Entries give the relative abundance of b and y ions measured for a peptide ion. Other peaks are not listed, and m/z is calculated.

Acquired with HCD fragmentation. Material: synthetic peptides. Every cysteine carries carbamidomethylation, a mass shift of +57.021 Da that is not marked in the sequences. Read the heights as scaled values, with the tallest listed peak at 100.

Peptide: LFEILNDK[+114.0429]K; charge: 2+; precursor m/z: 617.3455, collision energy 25
261.160 61 b(2)
389.251 23 y(2)
390.202 63 b(3)
487.269 9 y(7)²⁺
503.286 33 b(4)
560.803 24 y(8)²⁺
618.321 47 y(4)
731.405 75 y(5)
844.489 60 y(6)
973.531 100 y(7)
1120.600 15 y(8)

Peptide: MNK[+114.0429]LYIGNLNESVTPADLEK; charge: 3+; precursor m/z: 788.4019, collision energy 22
147.113 3 y(1)
246.091 5 b(2)
276.155 3 y(2)
336.682 5 y(6)²⁺
387.206 6 y(7)²⁺
389.239 4 y(3)
436.740 1 y(8)²⁺
480.256 2 y(9)²⁺
488.229 10 b(3)
504.266 3 y(4)
524.766 7 b(8)²⁺
544.777 1 y(10)²⁺
575.304 1 y(5)
581.308 12 b(9)²⁺
601.313 18 b(4)
601.799 6 y(11)²⁺
638.329 11 b(10)²⁺
658.341 5 y(12)²⁺
672.356 60 y(6)
702.851 28 b(11)²⁺
715.362 4 y(13)²⁺
743.873 12 y(14)²⁺
746.367 14 b(12)²⁺
764.376 21 b(5)
773.404 100 y(7)
795.901 8 b(13)²⁺
800.415 16 y(15)²⁺
846.425 11 b(14)²⁺
872.472 31 y(8)
877.460 28 b(6)
881.947 11 y(16)²⁺
930.470 2 b(16)²⁺
934.482 4 b(7)
938.489 3 y(17)²⁺
959.504 54 y(9)
987.983 1 b(17)²⁺
1044.525 1 b(18)²⁺
1048.524 11 b(8)
1059.557 7 y(18)²⁺
1088.547 20 y(10)
1116.579 3 y(19)²⁺
1161.609 10 b(9)
1202.590 19 y(11)
1275.651 2 b(10)
1315.674 1 y(12)
1404.694 2 b(11)
1486.738 1 y(14)
1491.726 1 b(12)

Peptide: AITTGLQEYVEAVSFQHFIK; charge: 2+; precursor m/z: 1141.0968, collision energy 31
147.113 28 y(1)
185.128 31 b(2)
260.197 21 y(2)
444.245 35 b(5)
544.324 62 y(4)
672.383 21 y(5)
814.430 19 b(8)
819.451 27 y(6)
906.483 100 y(7)
1005.552 67 y(8)
1076.589 77 y(9)
1205.631 93 y(10)
1304.700 70 y(11)
1467.763 75 y(12)
1596.806 52 y(13)
1724.864 40 y(14)

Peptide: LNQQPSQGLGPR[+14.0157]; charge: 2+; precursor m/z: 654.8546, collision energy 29
189.135 2 y(1)
228.134 8 b(2)
286.187 1 y(2)
343.209 6 y(3)
356.193 15 b(3)
413.233 7 y(8)²⁺
484.251 9 b(4)
513.314 7 y(5)
541.291 2 y(10)²⁺
598.313 1 y(11)²⁺
641.373 3 y(6)
728.405 4 y(7)
825.458 100 y(8)
953.516 11 y(9)
1081.575 4 y(10)

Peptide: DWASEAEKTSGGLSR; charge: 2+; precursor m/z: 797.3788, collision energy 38
175.119 20 y(1)
262.151 6 y(2)
302.114 100 b(2)
373.151 27 b(3)
375.235 2 y(3)
403.230 3 y(8)²⁺
432.257 7 y(4)
460.183 3 b(4)
489.278 17 y(5)
503.270 6 y(10)²⁺
576.310 36 y(6)
611.307 11 y(12)²⁺
646.826 11 y(13)²⁺
677.358 76 y(7)
805.453 63 y(8)
934.495 42 y(9)
1005.532 63 y(10)
1134.575 22 y(11)
1221.607 46 y(12)
1292.644 32 y(13)

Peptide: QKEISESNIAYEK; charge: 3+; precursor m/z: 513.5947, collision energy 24
147.113 8 y(1)
255.632 1 y(4)²⁺
276.155 8 y(2)
293.663 1 b(5)²⁺
312.174 6 y(5)²⁺
358.185 6 b(6)²⁺
369.195 2 y(6)²⁺
386.203 3 b(3)
401.701 4 b(7)²⁺
412.711 6 y(7)²⁺
439.219 27 y(3)
458.722 12 b(8)²⁺
477.232 1 y(8)²⁺
499.287 5 b(4)
510.256 100 y(4)
515.264 6 b(9)²⁺
520.748 2 y(9)²⁺
550.783 1 b(10)²⁺
586.320 3 b(5)
623.340 30 y(5)
705.859 3 y(12)²⁺
715.362 5 b(6)
737.383 20 y(6)
802.394 3 b(7)
824.415 21 y(7)
916.437 14 b(8)
953.457 4 y(8)
1040.490 2 y(9)

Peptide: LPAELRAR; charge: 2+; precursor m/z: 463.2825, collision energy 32
175.119 7 y(1)
211.144 4 b(2)
246.156 2 y(2)
258.174 9 y(4)²⁺
358.214 3 y(6)²⁺
406.741 100 y(7)²⁺
411.224 3 b(4)
515.341 4 y(4)
644.384 3 y(5)
715.421 10 y(6)
751.446 2 b(7)
812.474 9 y(7)

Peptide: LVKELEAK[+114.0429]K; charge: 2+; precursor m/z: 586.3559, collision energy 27
147.113 5 y(1)
213.160 10 b(2)
341.255 3 b(3)
389.251 4 y(2)
460.288 11 y(3)
470.297 10 b(4)
480.280 100 y(7)²⁺
513.303 2 b(8)²⁺
529.814 17 y(8)²⁺
583.381 5 b(5)
589.330 13 y(4)
702.414 21 y(5)
712.424 4 b(6)
783.461 2 b(7)
831.457 38 y(6)
959.552 35 y(7)
1025.599 6 b(8)
1058.620 2 y(8)

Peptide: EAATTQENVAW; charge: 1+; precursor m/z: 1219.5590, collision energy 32
201.087 15 b(2)
272.124 46 b(3)
276.134 33 y(2)
373.172 54 b(4)
602.278 67 b(6)
731.321 76 b(7)
845.364 79 b(8)
944.432 100 b(9)

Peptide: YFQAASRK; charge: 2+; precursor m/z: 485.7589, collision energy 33
147.113 10 y(1)
303.214 2 y(2)
311.139 15 b(2)
330.693 8 y(6)²⁺
390.246 9 y(3)
404.227 34 y(7)²⁺
439.198 7 b(3)
461.283 28 y(4)
510.235 2 b(4)
532.320 75 y(5)
660.379 100 y(6)
807.447 19 y(7)
824.405 1 b(7)

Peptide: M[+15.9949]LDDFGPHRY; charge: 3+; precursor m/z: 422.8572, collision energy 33
182.081 58 y(1)
238.124 10 y(3)²⁺
261.127 5 b(2)
286.651 64 y(4)²⁺
315.161 54 y(5)²⁺
338.182 31 y(2)
376.154 2 b(3)
388.696 55 y(6)²⁺
446.209 10 y(7)²⁺
475.241 61 y(3)
491.181 5 b(4)
503.723 17 y(8)²⁺
560.265 2 y(9)²⁺
572.294 86 y(4)
629.315 100 y(5)
776.384 22 y(6)
792.323 3 b(7)
891.411 8 y(7)
1006.438 6 y(8)

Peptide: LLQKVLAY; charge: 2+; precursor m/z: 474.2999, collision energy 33
182.081 100 y(1)
227.175 28 b(2)
253.118 31 y(2)
355.234 11 b(3)
366.202 4 y(3)
417.758 4 y(7)²⁺
465.271 2 y(4)
483.329 8 b(4)
582.397 29 b(5)
593.366 21 y(5)
695.481 13 b(6)
721.424 26 y(6)
766.519 8 b(7)
834.508 6 y(7)

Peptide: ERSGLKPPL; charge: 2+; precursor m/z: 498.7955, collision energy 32
229.155 37 y(2)
286.151 2 b(2)
326.207 85 y(3)
384.722 52 b(7)²⁺
430.204 1 b(4)
433.248 9 b(8)²⁺
434.274 5 y(8)²⁺
454.302 1 y(4)
543.289 12 b(5)
671.383 100 b(6)
768.436 5 b(7)